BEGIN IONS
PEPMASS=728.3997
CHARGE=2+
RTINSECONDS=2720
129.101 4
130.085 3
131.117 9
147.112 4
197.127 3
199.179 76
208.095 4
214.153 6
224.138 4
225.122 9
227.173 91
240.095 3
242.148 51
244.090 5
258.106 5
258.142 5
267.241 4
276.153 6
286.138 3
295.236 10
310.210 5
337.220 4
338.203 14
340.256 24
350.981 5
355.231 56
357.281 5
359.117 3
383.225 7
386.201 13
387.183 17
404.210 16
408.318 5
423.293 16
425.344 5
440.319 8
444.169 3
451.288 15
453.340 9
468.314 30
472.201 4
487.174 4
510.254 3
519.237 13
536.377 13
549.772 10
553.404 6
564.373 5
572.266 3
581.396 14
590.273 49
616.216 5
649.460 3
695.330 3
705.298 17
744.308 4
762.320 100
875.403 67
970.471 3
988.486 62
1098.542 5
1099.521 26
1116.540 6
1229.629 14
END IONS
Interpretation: ILLQLLGDADQEK, probability 0.99
Elemental formula: C64H110N16O22; Monoisotopic mass: 1454.7981 Da; Intensity explained: 85%; Backbone bonds with an ion: 11 of 12; Observed mass: 1454.785 Da; Residues whose order the peaks leave open: none
Peak labels: 129.101 [y1-H2O+]; 130.085 [y1-NH3+]; 147.112 [y1+]; 199.179 [a2+]; 214.153 [LQ-CO internal]; 227.173 [b2+]; 240.095 [QE-H2O internal]; 242.148 [LQ internal]; 244.090 [DQ internal]; 258.106 [QE internal]; 258.142 [y2-H2O+]; 276.153 [y2+]; 286.138 [LGD internal]; 340.256 [b3+]; 355.231 [LLQ internal]; 359.117 [GDAD internal]; 386.201 [y3-H2O+]; 387.183 [y3-NH3+]; 404.210 [y3+]; 440.319 [a4+]; 444.169 [ADQE internal]; 451.288 [b4-NH3+]; 468.314 [b4+]; 519.237 [y4+]; 549.772 [y10-H2O++]; 553.404 [a5+]; 564.373 [b5-NH3+]; 572.266 [y5-H2O+]; 581.396 [b5+]; 590.273 [y5+]; 705.298 [y6+]; 744.308 [y7-H2O+]; 762.320 [y7+]; 875.403 [y8+]; 970.471 [y9-H2O+]; 988.486 [y9+]; 1098.542 [y10-H2O+]; 1099.521 [y10-NH3+]; 1116.540 [y10+]; 1229.629 [y11+]

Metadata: Sample organism: Homo sapiens. Proteins were proteolysed with trypsin. Spectra were acquired by HCD fragmentation.